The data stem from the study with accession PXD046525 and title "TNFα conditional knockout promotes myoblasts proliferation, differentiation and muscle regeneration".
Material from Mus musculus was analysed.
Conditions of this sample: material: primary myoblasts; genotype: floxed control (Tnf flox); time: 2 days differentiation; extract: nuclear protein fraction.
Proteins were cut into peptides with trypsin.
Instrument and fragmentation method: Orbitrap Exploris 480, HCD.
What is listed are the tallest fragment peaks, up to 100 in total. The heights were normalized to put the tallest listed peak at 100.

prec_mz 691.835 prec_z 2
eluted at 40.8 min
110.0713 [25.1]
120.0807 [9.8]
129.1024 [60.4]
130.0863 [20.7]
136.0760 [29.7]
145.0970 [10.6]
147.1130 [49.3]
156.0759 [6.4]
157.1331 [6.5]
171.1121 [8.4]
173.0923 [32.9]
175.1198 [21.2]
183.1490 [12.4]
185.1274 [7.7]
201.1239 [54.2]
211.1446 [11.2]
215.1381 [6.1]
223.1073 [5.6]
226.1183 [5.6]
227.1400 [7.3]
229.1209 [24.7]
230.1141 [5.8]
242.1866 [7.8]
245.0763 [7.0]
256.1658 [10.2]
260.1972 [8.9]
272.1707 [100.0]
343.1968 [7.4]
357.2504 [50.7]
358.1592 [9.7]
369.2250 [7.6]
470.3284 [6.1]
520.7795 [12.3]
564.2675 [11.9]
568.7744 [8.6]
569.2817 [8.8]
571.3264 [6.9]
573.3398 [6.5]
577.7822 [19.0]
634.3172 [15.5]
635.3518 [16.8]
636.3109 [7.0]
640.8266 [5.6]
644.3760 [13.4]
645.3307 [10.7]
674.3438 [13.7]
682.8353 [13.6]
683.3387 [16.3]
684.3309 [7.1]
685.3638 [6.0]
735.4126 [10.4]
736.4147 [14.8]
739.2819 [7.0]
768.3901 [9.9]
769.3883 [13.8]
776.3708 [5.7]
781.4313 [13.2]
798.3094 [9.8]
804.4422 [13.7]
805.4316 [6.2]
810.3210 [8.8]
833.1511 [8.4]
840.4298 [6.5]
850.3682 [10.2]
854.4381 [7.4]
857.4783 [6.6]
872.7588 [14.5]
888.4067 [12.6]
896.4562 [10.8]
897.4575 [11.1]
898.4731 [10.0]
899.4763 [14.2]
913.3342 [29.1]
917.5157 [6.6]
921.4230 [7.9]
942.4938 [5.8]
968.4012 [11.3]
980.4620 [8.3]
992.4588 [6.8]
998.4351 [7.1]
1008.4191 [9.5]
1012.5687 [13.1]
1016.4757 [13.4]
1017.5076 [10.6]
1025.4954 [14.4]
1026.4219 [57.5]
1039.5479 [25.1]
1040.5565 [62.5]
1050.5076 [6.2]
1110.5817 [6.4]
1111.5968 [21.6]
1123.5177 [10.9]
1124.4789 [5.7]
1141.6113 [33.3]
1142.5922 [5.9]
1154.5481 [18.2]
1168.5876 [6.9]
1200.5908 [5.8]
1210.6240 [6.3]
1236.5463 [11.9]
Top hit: DLEEDHACIPIK, probability 0.99
Monoisotopic mass: 1381.6548 Da; Bond coverage: 11 of 11; From protein: Elongation factor 2 (Eef2, P58252); Observed mass: 1381.655 Da; Residues the ladder does not order: none
Annotation: 147.1130 is y1; 260.1972 is y2; 357.2504 is y3; 470.3284 is y4; 573.3398 is y5; 644.3760 is y6; 781.4313 is y7; 896.4562 is y8; 1025.4954 is y9; 1154.5481 is y10; 577.7822 is y10^2; 634.3172 is y11^2; 229.1209 is b2; 358.1592 is b3; 739.2819 is b6; 810.3210 is b7; 913.3342 is b8; 1026.4219 is b9; 1236.5463 is b11; 129.1024 is y1-18; 130.0863 is y1-17; 242.1866 is y2-18; 568.7744 is y10-18^2; 1008.4191 is b9-18; 201.1239 is a2; 682.8353 is p-18^2; 110.0713 is imm. H; 683.3387 is p-18^2+i; 897.4575 is y8+i